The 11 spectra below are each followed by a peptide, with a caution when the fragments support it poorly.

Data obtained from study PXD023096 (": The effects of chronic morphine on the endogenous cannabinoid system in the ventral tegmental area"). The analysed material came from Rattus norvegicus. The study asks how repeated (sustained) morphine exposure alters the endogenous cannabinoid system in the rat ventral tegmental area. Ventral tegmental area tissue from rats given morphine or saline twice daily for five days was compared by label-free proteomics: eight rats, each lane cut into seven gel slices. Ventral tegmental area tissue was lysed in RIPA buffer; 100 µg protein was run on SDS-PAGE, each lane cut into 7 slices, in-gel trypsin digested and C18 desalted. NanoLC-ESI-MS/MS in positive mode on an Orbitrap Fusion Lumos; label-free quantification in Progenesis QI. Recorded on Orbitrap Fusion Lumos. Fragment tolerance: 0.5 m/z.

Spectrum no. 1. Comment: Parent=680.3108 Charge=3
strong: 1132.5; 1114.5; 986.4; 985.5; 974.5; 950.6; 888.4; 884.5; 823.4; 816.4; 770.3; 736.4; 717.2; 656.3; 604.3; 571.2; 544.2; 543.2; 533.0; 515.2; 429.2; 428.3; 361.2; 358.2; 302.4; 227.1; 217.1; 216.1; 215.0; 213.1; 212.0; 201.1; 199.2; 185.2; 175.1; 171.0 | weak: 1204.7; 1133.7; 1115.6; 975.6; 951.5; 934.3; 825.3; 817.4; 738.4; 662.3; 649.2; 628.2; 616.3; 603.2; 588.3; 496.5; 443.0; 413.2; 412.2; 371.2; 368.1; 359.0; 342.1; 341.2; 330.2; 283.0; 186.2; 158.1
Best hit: ACADATLS[+79.9663]QITNNIDPVGR
Confidence in the match: moderate, 70%
Lower-ranked matches: ACADAT[+79.9663]LSQITNNIDPVGR [very low, 20%]; ACADATLSQIT[+79.9663]NNIDPVGR [very low, 5%]
These differ only in where the modification sits.
Protein: Guanine nucleotide-binding protein G(I)/G(S)/G(T) subunit beta-1 (Gnb1, P54311)
Peaks accounted for, assuming the first: y1-NH3 at 158.1; y1 or b2 at 175.1; b4 at 361.2; y4 at 428.3; y4 iso1 at 429.2; b6-H2O at 515.2; y5 at 543.2; y5 iso1 at 544.2; y6 at 656.3; y8 at 884.5; y9 at 985.5; y9 iso1 at 986.4

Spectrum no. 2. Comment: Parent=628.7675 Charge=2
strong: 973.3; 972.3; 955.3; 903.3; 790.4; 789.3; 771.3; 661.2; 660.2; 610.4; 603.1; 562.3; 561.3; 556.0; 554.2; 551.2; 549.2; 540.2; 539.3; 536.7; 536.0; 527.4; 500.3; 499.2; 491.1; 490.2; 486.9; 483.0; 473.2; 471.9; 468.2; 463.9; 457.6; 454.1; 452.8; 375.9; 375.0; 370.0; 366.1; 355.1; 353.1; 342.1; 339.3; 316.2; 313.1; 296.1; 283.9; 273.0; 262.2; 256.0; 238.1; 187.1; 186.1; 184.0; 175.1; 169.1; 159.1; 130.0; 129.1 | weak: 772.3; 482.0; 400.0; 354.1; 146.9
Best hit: SVS[+79.9663]NEGLNNSR
Confidence in the match: high, 95%
PTMs: phosphorylation on S3
Monoisotopic mass: 1255.5194 Da
Protein: Calmodulin-regulated spectrin-associated protein 2 (Camsap2, D4AEC2)
Peaks accounted for: a2 at 159.1; b2-H2O at 169.1; y1 at 175.1; b2 at 187.1; b3-H3PO4 at 256.0; y2 at 262.2; b4 at 468.2; y4-NH3 at 473.2; y4 at 490.2; y4 iso1 at 491.1; b5-H3PO4 at 499.2; y5 at 603.1; y6 at 660.2; y6 iso1 at 661.2; y7 at 789.3; y7 iso1 at 790.4; y8 at 903.3; y9-H3PO4 at 972.3; y9-H3PO4 iso1 at 973.3

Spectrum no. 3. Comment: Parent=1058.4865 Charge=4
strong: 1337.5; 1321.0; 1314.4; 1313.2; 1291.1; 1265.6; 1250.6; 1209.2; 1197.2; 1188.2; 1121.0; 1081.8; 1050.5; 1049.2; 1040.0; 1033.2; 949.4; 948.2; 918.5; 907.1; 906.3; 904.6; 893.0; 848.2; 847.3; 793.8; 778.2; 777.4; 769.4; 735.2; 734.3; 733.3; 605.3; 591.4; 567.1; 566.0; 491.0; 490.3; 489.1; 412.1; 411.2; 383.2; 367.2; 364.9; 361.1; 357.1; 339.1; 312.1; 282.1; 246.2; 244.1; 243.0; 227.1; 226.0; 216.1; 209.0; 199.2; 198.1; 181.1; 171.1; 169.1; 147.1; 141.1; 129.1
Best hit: no peptide assigned

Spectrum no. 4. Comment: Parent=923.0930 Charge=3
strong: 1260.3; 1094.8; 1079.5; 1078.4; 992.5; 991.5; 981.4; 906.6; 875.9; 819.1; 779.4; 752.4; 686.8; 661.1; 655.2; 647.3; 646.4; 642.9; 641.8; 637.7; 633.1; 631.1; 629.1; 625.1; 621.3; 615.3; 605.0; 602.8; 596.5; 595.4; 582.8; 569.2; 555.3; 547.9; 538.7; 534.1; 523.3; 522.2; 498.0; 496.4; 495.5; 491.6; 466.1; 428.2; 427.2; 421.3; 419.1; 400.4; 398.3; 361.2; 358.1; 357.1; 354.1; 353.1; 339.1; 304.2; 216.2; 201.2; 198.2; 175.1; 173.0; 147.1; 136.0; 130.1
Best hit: unidentified

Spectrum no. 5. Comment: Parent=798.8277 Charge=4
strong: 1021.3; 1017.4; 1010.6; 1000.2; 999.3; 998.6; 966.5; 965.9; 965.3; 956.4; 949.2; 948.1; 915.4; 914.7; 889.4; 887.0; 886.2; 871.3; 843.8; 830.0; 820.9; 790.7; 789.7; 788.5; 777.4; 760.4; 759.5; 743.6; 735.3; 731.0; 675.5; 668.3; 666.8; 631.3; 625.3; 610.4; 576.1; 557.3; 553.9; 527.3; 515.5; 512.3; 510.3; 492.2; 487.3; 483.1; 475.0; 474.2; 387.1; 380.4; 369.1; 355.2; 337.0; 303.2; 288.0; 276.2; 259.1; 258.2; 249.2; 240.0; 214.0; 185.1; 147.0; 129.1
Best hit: unassigned

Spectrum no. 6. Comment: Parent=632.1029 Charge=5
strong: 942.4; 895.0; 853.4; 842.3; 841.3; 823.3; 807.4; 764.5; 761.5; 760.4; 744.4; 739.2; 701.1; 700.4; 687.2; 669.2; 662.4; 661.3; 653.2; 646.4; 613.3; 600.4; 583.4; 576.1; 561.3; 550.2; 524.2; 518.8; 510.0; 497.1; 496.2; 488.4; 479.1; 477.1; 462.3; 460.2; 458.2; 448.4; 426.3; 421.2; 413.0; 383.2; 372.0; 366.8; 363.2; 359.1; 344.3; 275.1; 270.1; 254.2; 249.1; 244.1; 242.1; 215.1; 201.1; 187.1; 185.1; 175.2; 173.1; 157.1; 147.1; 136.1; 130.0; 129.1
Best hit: ALSDHHVYLEGT[+79.9663]LLKPNM[+15.9949]VTPGHACTQK
Confidence in the match: high, 90%
Lower-ranked matches: ALSDHHVYLEGTLLKPNM[+15.9949]VT[+79.9663]PGHACTQK [very low, 5%]
These differ only in where the modification sits.
PTMs: phosphorylation on T12 and oxidation on M18
Monoisotopic mass: 3155.4933 Da
Protein: Fructose-bisphosphate aldolase A (Aldoa, P05065)
Peaks accounted for, assuming the first: y1-H2O at 129.1; imm Y at 136.1; y1 at 147.1; a2 at 157.1; b2 at 185.1; a3 at 244.1; b3-H2O at 254.2; y2 at 275.1; y6 2+ at 344.3; y8 2+ at 421.2; b8 2+ or y4-NH3 at 462.3; y4 at 479.1; a5 at 496.2; b9 2+ at 518.8; b5 at 524.2; y5 at 550.2; b10 2+ at 583.4; b6 at 661.3; y6 at 687.2; y7 at 744.4; b7 at 760.4; b7 iso1 at 761.5; y14 2+ at 764.5; y8-H2O at 823.3; y8 at 841.3; y8 iso1 at 842.3; y9 at 942.4

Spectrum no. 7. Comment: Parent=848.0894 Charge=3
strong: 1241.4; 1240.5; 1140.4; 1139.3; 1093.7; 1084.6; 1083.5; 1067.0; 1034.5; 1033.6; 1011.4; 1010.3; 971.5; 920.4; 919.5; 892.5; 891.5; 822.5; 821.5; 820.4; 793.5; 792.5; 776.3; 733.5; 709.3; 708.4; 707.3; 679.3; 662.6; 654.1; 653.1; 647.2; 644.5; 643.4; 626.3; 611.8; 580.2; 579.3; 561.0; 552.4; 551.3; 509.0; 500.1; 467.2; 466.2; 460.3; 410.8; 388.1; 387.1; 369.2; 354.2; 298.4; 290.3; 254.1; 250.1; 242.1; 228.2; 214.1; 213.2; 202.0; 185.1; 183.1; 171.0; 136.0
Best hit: unassigned

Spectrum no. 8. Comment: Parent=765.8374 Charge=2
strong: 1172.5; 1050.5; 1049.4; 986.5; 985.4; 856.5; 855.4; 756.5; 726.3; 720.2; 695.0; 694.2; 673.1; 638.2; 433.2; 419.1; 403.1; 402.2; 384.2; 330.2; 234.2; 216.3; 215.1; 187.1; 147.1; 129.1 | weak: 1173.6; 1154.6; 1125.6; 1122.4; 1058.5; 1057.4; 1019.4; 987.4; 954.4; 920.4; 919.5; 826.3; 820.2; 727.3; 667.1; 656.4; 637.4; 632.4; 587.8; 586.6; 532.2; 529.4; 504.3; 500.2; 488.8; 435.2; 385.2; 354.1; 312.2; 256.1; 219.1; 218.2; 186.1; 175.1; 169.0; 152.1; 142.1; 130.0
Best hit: LT[+79.9663]DCVVM[+15.9949]RDPASK
Confidence in the match: low, 55%
Lower-ranked matches: LTDCVVM[+15.9949]RDPAS[+79.9663]K [low, 40%]
These differ only in where the modification sits.
Protein: Heterogeneous nuclear ribonucleoproteins A2/B1 (Hnrnpa2b1, A7VJC2)
Peaks accounted for, assuming the first: y1-H2O at 129.1; y1 at 147.1; y2 at 234.2; b3-H3PO4 at 312.2; y4-H2O at 384.2; y4 at 402.2; y4 iso1 at 403.1; y5-NH3 at 500.2; y6-NH3 at 656.4; y6 at 673.1; y7 at 820.2; y8 at 919.5

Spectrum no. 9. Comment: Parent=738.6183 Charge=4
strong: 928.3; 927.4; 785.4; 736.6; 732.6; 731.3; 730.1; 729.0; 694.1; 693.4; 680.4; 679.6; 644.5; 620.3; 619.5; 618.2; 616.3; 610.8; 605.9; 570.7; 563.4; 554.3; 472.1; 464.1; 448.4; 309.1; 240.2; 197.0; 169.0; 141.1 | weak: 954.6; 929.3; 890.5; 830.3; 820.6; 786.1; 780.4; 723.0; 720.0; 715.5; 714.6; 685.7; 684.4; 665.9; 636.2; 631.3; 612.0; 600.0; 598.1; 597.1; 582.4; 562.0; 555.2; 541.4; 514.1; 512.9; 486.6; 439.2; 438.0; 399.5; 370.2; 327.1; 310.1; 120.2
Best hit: RRGS[+79.9663]GSVDETLFALPAASEPVIPSSAEK
Confidence in the match: moderate, 70%
Lower-ranked matches: RRGSGS[+79.9663]VDETLFALPAASEPVIPSSAEK [very low, 25%]
These differ only in where the modification sits.
Protein: Reticulon-4 (Rtn4, Q9JK11)
Peaks accounted for, assuming the first: b3 at 370.2; b8-H3PO4 2+ at 399.5; b8 2+ at 448.4; y9 2+ or b9-H3PO4 2+ at 464.1; b9 2+ at 512.9; b10 2+ at 563.4; b11-H3PO4 2+ at 570.7; y6 at 618.2; b12-H3PO4 2+ at 644.5; b13-H3PO4 2+ at 679.6; b12 2+ at 693.4; b13 2+ at 729.0; y7 at 731.3; b14-H3PO4 2+ at 736.6; b7 at 780.4; b14 2+ or b15-H3PO4 2+ at 785.4; b16-H3PO4 2+ at 820.6; y8 at 830.3; y9 at 927.4; y9 iso1 at 928.3

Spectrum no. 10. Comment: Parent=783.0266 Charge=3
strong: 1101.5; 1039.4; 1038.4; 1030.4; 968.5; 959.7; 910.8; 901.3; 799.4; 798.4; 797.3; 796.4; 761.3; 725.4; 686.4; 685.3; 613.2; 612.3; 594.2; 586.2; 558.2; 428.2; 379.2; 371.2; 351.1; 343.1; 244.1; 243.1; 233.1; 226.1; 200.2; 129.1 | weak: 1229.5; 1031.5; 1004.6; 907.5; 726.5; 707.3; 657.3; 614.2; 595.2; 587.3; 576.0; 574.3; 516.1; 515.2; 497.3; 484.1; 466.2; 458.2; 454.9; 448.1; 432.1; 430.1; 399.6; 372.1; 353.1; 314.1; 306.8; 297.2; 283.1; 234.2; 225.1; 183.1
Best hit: KDDGGIVICEAQNQALPS[+79.9663]GHSK
Confidence in the match: very high, 98%
PTMs: phosphorylation on S18
Monoisotopic mass: 2346.0675 Da
Protein: Cell adhesion molecule 4 (Cadm4, Q1WIM1)
Peaks accounted for: y1-H2O at 129.1; b2-H2O at 226.1; b7 2+ at 343.1; y3-H2O at 353.1; y3 at 371.2; b8 2+ at 399.6; y4 at 428.2; y5-H3PO4 at 497.3; b6 at 586.2; b6 iso1 at 587.3; y6-H3PO4 at 594.2; y18-H3PO4 3+ at 612.3; a7 at 657.3; b7 at 685.3; b7 iso1 at 686.4; y7-H3PO4 at 707.3; b8 at 798.4; b8 iso1 at 799.4; b9 at 901.3; y9 at 1004.6; b10 at 1030.4; b10 iso1 at 1031.5; b11 at 1101.5; b12 at 1229.5

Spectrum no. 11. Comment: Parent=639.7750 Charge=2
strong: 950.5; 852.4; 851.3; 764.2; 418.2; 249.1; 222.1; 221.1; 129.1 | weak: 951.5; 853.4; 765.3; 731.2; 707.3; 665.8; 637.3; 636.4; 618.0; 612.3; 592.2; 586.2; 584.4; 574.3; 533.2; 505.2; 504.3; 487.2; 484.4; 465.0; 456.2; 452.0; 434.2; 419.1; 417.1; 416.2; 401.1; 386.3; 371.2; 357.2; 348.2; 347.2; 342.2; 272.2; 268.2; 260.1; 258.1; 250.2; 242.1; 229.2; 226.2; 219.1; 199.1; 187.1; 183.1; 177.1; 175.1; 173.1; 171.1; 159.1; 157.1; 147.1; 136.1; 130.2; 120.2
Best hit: T[+79.9663]FVSGACDASIK
Confidence in the match: moderate, 80%
Lower-ranked matches: TFVS[+79.9663]GACDASIK [very low, 20%]
These differ only in where the modification sits.
Protein: Guanine nucleotide-binding protein G(I)/G(S)/G(T) subunit beta-2 (Gnb2, P54313)
Peaks accounted for, assuming the first: y1-H2O at 129.1; y1 at 147.1; y2-H2O at 242.1; y2 at 260.1; y3 at 347.2; y4 at 418.2; y4 iso1 at 419.1; a4 at 487.2; y5 at 533.2; y7 at 707.3; y8 at 764.2; y8 iso1 at 765.3; y9 at 851.3; y9 iso1 at 852.4; y10 at 950.5; y10 iso1 at 951.5